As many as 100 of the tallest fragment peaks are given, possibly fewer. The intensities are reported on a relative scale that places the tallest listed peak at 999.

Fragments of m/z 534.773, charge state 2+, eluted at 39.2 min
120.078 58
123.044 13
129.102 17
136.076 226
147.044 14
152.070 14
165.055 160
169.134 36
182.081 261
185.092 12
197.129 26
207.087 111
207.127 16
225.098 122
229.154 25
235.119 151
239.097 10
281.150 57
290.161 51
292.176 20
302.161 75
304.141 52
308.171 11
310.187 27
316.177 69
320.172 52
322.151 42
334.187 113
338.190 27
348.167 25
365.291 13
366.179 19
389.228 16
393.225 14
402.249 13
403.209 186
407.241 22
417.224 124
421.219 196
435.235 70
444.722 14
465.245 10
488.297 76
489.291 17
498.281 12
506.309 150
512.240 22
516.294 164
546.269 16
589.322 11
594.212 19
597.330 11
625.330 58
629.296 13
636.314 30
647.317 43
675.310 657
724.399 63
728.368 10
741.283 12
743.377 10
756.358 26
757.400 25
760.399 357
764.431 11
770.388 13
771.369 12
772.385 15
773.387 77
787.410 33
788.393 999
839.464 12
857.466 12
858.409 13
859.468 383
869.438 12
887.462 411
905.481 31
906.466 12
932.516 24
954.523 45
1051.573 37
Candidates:
#1 YPREEIVY, probability 98%
Modifications: none
Molecular formula: C50H73N11O15
Calculated monoisotopic mass: 1067.5288 Da
Explained intensity: 57%
Protein: Gamma-aminobutyric acid receptor subunit gamma-2 (GABRG2, P18507)
Protein's organism: Homo sapiens
Order not fixed by the main ion series: P2-R3
Matched peaks:
mz,ion
136.076,immonium Y
182.081,y1
281.150,y2
389.228,a3
417.224,b3
444.722,y7-NH3++
546.269,b4
625.330,int(PREEI)
647.317,a5
675.310,b5
724.399,int(PREEIV)
760.399,a6
770.388,b6-H2O
771.369,b6-NH3
788.393,b6
859.468,a7
887.462,b7
905.481,y7

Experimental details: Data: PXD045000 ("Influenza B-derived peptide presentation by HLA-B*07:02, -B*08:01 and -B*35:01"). The material is from Homo sapiens. The study identifies influenza B virus peptides presented by HLA-B*07:02, -B*08:01 and -B*35:01, using C1R B-lymphoblastoid cells transfected with each allele, infected with influenza B or left uninfected, and profiling HLA class I immunopeptidomes. This deposit holds the uninfected C1R.B*07:02 and C1R.B*35:01 samples, each split into 9 peptide fraction pools. The sample: strain: C1R.B*35:01; material: B-lymphoblastoid cells; genotype: transfected with HLA-B*35:01; treatment: uninfected; extract: HLA class I peptides immunopurified with W6/32 antibody; fraction: pool 6. These peptides were analyzed without prior protease digestion. Recorded on Q Exactive.